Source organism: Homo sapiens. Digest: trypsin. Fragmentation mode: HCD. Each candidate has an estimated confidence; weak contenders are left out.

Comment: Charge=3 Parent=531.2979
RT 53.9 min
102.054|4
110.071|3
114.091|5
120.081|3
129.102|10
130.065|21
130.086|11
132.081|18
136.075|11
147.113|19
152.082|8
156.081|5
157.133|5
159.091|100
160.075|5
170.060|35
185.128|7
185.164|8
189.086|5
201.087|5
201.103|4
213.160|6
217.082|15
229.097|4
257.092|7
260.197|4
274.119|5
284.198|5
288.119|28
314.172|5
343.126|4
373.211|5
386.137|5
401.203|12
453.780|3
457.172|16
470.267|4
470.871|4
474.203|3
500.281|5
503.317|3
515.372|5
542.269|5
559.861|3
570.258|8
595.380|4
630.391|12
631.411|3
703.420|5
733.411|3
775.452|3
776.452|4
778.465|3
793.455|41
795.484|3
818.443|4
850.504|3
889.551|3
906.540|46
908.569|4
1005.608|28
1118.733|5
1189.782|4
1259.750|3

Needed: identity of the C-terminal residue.
Lysine (K).

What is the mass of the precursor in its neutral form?
(m/z − 1.00728) × 3 = 1590.872 Da.

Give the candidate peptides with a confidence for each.
WSEALVLYDRVLK, 0.99

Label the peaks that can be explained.
147.11 [y1]; 260.20 [y2]; 515.37 [y4]; 630.39 [y5]; 793.46 [y6]; 906.54 [y7]; 453.78 [y7 2+]; 1005.61 [y8]; 503.32 [y8 2+]; 559.86 [y9 2+]; 595.38 [y10 2+]; 703.42 [y12 2+]; 274.12 [b2]; 474.20 [b4]; 129.10 [y1-H2O]; 130.09 [y1-NH3]; 775.45 [y6-H2O]; 157.13 [int. AL-CO]; 185.13 [int. AL]; 189.09 [int. SE-CO]; 201.09 [int. EA]; 213.16 [int. LV]; 217.08 [int. SE]; 284.20 [int. ALV]; 288.12 [int. SEA]; 314.17 [int. EAL]; 401.20 [int. SEAL]; 102.05 [imm E]; 136.08 [imm Y]; 159.09 [imm W]

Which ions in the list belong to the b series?
b2 and b4.

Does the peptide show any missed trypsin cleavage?
1; cleavage was missed after R10.

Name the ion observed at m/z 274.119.
The peak at m/z 274.119 comes from b2, that is, the first 2 residues (WS), charge 1+.